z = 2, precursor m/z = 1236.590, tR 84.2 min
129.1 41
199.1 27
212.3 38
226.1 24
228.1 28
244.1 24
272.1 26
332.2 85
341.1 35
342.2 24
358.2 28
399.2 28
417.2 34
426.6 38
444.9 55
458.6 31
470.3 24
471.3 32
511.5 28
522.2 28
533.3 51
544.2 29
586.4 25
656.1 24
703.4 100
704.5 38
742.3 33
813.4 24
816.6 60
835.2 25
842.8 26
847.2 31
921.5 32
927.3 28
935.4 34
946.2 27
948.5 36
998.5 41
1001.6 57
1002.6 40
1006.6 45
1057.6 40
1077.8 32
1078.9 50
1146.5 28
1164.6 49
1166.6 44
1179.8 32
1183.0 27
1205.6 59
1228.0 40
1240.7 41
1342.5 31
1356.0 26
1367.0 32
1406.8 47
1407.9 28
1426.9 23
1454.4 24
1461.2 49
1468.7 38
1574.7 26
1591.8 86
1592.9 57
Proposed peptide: ESDIYSWGQNQYGQLGLGSEIK
Certainty: very likely
Molecular formula: C109H162N28O38
Calculated mass: 2471.1605 Da
Explained intensity: 33%
Backbone bonds with an ion: 8 of 21
Precursor neutral mass: 2471.165 Da
Ion assignments: 533.3 is y5, 703.4 is y7 +GL, 816.6 is y8 +L, 1001.6 is y10 +GQ, 1164.6 is y11 +Y, 1406.8 is y13 +NQ, 1591.8 is y15 +GQ, 332.2 is b3 +ESD, 129.1 is y1-H2O, 199.1 is b2-H2O, 417.2 is a4, 704.5 is y7 M+1, 1002.6 is y10 M+1, 1407.9 is y13 M+1, 1592.9 is y15 M+1

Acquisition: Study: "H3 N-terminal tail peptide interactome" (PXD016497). The biological material was derived from Xenopus laevis. Sample conditions: material: egg extract; extract: biotinylated H3.3 N-terminal tail peptide pull-down, streptavidin beads. The peptides result from digestion with trypsin. The peptide ions were fragmented by HCD; the mass spectrometer was Orbitrap Fusion. Fragment m/z values are accurate only to about 0.5.